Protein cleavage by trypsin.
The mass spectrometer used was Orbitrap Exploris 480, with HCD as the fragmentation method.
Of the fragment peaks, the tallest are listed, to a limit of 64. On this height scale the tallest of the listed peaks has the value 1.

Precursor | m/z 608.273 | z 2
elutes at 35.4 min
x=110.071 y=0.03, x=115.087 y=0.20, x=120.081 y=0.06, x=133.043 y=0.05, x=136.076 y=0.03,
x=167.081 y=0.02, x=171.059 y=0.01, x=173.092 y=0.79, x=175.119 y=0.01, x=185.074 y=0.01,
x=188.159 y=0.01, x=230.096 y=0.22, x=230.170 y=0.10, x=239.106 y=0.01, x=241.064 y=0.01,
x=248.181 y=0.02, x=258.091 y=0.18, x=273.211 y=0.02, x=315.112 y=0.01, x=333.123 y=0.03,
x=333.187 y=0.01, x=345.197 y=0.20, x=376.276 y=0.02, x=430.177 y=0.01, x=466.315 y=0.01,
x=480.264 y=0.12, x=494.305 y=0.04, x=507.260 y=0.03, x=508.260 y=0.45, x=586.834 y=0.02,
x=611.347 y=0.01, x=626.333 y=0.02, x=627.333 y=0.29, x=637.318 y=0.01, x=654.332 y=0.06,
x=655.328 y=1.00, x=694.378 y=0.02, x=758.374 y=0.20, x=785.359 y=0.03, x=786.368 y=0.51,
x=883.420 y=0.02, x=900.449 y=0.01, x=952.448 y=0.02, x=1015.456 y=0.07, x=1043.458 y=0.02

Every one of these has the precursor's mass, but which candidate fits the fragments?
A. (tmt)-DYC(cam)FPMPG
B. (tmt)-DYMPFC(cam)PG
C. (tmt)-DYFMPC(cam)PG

C ((tmt)-DYFMPC(cam)PG).

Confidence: 99%
Labelled peaks: 173.092 [y2], 333.123 [y3], 430.177 [y4], 345.197 [b1], 508.260 [b2], 655.328 [b3], 786.368 [b4], 883.420 [b5], 1043.458 [b6], 315.112 [y3-H2O], 637.318 [b3-H2O], 480.264 [a2], 627.333 [a3], 758.374 [a4], 1015.456 [a6], 230.096 [internal PC(cam)-CO], 258.091 [internal PC(cam)], 120.081 [Imm-F], 133.043 [Imm-C(cam)], 136.076 [Imm-Y], 230.170 [whole tag]